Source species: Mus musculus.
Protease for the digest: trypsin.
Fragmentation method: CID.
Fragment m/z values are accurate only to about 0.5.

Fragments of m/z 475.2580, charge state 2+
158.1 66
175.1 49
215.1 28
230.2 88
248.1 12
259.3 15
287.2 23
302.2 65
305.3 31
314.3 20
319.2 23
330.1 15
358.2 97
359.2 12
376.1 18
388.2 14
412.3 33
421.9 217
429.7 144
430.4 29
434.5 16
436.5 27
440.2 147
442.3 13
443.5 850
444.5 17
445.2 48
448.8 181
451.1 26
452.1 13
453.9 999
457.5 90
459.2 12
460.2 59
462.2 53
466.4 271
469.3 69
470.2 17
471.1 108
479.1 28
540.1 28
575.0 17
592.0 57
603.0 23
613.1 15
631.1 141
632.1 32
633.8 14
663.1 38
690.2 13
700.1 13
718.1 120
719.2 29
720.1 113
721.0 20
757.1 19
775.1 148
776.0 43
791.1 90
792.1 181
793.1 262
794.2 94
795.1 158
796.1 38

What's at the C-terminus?
Arginine, R.

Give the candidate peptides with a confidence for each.
1. [TMT6plex]-GAIC[Carbamidomethyl]SGR | confident, 99%

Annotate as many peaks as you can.
775.1 b6 | 631.1 b4 | 718.1 b5 | 471.1 b3 | 358.2 b2 | 592.0 y5 | 175.1 y1 | 776.0 b6 isotope | 663.1 y6 | 632.1 b4 isotope | 719.2 b5 isotope | 479.1 y4 | 359.2 b2 isotope

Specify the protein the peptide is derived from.
Cell migration-inducing and hyaluronan-binding protein (Cemip, Q8BI06), residues 994 to 1000.

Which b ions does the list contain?
b2, b3, b4, b5 and b6.